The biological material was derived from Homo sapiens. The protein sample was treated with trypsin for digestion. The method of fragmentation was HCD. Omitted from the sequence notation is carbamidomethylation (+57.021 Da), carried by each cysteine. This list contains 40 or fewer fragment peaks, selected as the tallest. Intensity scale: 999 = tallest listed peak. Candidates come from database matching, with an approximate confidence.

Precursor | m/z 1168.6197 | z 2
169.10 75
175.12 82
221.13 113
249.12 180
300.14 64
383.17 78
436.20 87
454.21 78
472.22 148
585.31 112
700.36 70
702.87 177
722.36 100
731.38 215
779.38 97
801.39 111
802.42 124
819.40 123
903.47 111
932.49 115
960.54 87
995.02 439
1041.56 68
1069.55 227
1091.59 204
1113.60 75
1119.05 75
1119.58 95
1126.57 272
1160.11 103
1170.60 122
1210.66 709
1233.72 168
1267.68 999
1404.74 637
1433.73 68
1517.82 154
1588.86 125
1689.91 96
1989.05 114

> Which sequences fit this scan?
- TFVPAMTAIHGPPITAPVVCTR | firm, 99%

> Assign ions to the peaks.
ion	m/z
y12	1267.68
y11	1210.66
y13	1404.74
y19++	995.02
b11	1126.57
b10	1069.55
y6	731.38
b2	249.12
y13++	702.87
y14	1517.82
int PAMTA	472.22
y15	1588.86
y7	802.42
b8	819.40
b9	932.49
y19	1989.05
a2	221.13
int PAMTAI	585.31
y8	903.47
b8-H2O	801.39
p-NH3++	1160.11
y16	1689.91
y3	436.20
y1	175.12
y10	1113.60
int PA	169.10
int PAM	300.14